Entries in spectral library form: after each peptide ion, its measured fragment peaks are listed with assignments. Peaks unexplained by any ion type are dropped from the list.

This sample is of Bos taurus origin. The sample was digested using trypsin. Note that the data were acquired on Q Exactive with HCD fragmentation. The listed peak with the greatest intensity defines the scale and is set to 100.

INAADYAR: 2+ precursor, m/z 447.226
158.093, 9 = y1-NH3
175.119, 22 = y1
200.139, 6 = a2
211.108, 16 = b2-NH3
228.134, 39 = b2
246.156, 4 = y2
282.145, 4 = b3-NH3
299.172, 10 = b3
392.194, 4 = y3-NH3
409.220, 43 = y3
524.247, 44 = y4
595.284, 38 = y5
666.321, 100 = y6
763.338, 27 = y7-NH3
780.362, 95 = y7
Est. probability: 99%

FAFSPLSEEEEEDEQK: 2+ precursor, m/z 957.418
191.118, 36 = a2
219.113, 64 = b2
235.109, 25 = internal FS
258.148, 12 = y2-NH3
306.146, 11 = internal AFS
366.182, 21 = b3
404.212, 11 = y3
435.203, 15 = b4-H2O
453.215, 23 = b4
519.242, 9 = y4
731.312, 52 = y12++
777.320, 12 = y6
906.369, 12 = y7
1035.417, 24 = y8
1164.459, 23 = y9
1251.493, 45 = y10
1364.575, 19 = y11
1461.630, 100 = y12
1548.658, 36 = y13
Est. probability: 99%

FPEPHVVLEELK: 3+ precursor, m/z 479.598
147.113, 23 = y1
199.108, 23 = internal PE-CO
207.126, 7 = internal PH-CO
209.140, 4 = internal HV-CO
217.134, 11 = a2
227.102, 27 = internal PE
235.119, 45 = internal PH
237.135, 4 = internal HV
243.134, 6 = internal LE
245.129, 6 = b2
259.092, 4 = internal EE
260.197, 34 = y2
304.644, 11 = b5++
334.186, 6 = internal PHV
354.177, 7 = b6++
371.230, 5 = y3-H2O
372.176, 9 = internal LEE
389.240, 6 = y3
403.712, 4 = b7++
430.574, 28 = y11+++
461.213, 19 = internal PEPH
471.241, 4 = internal VLEE
483.784, 36 = y8++
500.273, 4 = y4-H2O
518.283, 11 = y4
532.311, 100 = y9++
546.339, 4 = internal PHVVL
560.283, 11 = internal PEPHV
587.826, 21 = y10-H2O++
608.281, 18 = b5
631.366, 34 = y5
645.358, 28 = y11++
659.355, 9 = internal PEPHVV
675.386, 4 = internal PHVVLE
730.433, 50 = y6
829.502, 40 = y7
966.560, 7 = y8
1063.615, 25 = y9
Est. probability: 99%

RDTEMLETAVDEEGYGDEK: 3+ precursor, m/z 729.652
143.117, 22 = internal AV-CO
147.112, 30 = y1
171.113, 47 = internal AV
276.155, 15 = y2
448.203, 26 = y4
479.720, 41 = b8-H2O++
488.722, 17 = b8++
515.237, 50 = b9-H2O++
611.272, 19 = y5
633.265, 55 = b5
668.286, 49 = y6
746.347, 55 = b6
779.319, 14 = y7-H2O
797.329, 30 = y7
875.393, 63 = b7
908.361, 18 = y8-H2O
926.371, 28 = y8
958.429, 31 = b8-H2O
959.418, 15 = b8-NH3
976.436, 16 = b8
1041.396, 100 = y9
1047.473, 60 = b9
1140.474, 46 = y10
1146.537, 21 = b10
1211.506, 14 = y11
Est. probability: 99%